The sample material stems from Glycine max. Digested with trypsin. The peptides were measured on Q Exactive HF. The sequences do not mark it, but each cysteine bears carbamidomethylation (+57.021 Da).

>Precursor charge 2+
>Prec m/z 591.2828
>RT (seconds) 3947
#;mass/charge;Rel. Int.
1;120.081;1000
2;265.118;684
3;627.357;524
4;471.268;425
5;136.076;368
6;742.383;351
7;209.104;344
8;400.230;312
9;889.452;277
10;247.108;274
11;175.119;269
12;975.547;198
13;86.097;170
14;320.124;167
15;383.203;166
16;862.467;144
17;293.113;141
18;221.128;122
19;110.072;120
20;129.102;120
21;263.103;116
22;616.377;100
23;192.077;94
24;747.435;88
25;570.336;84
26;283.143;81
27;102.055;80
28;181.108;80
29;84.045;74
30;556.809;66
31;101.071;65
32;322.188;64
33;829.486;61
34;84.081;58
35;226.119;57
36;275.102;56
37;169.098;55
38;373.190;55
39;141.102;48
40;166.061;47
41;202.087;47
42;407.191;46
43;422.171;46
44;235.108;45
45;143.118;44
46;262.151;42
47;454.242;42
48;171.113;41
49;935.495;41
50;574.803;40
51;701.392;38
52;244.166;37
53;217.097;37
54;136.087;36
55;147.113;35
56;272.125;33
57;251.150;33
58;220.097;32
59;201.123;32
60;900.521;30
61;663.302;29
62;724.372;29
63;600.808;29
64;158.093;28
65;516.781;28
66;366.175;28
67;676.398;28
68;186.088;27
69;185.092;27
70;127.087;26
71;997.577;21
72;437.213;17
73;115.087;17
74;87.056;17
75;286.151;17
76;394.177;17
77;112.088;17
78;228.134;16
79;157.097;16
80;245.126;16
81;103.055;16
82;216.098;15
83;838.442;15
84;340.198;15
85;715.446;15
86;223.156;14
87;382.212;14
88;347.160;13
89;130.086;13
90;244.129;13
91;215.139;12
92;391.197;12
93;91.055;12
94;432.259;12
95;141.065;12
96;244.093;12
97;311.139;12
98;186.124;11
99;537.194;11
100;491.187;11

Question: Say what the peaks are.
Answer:
m/z 175.119: y1 +R
m/z 400.230: y3 +PQ
m/z 471.268: y4 +A
m/z 570.336: y5 +V
m/z 627.357: y6 +G
m/z 742.383: y7 +D
m/z 889.452: y8 +F
m/z 293.113: b2 +EY
m/z 158.093: y1-NH3
m/z 286.151: y2-NH3
m/z 383.203: y3-NH3
m/z 454.242: y4-NH3
m/z 724.372: y7-H2O
m/z 275.102: b2-H2O
m/z 422.171: b3-H2O
m/z 537.194: b4-H2O
m/z 102.055: a1
m/z 265.118: a2
m/z 129.102: int GV-CO
m/z 141.102: int AP-CO
m/z 143.118: int VA-CO
m/z 157.097: int GV
m/z 169.098: int AP
m/z 171.113: int VA
m/z 226.119: int PQ
m/z 228.134: int GVA
m/z 235.108: int FD-CO
m/z 263.103: int FD
m/z 272.125: int DGV
m/z 283.143: int YF-CO
m/z 311.139: int YF
m/z 320.124: int FDG
m/z 84.045: imm. E-H2O
m/z 101.071: imm. Q
m/z 112.088: imm. R-NH3
m/z 120.081: imm. F
m/z 136.076: imm. Y

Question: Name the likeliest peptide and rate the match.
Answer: EYFDGVAPQR (prob. 99%)

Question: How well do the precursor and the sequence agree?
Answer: theoretical_mz=591.2829; error=-0.2 ppm.